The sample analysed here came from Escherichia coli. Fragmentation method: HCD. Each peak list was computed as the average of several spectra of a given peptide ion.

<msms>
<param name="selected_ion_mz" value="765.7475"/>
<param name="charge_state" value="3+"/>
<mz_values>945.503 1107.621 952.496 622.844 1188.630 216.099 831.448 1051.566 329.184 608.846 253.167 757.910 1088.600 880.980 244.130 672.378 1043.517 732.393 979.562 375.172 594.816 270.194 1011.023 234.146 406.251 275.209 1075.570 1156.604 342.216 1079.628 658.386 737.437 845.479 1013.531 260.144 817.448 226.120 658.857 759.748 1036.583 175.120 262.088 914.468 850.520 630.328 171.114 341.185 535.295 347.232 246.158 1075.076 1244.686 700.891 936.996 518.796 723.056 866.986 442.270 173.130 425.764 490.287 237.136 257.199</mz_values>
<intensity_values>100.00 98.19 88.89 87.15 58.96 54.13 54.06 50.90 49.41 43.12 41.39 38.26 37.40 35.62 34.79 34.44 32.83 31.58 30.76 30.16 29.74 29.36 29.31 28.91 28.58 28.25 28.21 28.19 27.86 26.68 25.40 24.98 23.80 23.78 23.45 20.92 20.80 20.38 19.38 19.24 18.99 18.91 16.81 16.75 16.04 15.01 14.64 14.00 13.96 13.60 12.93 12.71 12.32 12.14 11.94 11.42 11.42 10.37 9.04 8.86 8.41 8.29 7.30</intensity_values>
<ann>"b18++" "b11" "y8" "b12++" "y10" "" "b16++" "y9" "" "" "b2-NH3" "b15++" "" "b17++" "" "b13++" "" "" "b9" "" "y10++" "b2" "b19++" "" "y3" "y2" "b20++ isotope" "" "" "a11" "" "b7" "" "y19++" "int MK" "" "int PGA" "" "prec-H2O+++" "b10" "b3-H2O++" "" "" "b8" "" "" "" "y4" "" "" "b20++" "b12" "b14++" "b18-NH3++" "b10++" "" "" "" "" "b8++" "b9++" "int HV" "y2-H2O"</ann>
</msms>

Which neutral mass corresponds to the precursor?
The expression (m/z − 1.00728) × 3 evaluates to 2294.221 Da.

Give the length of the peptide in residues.
Residue count: 21.

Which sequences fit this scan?
LRPGAELLEGAHVGNFVEMKK [99%]

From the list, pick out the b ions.
b2, b7, b8, b9, b10, b11, b12, b13, b14, b15, b16, b17, b18, b19 and b20.

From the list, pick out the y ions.
y2, y3, y4, y8, y9, y10 and y19.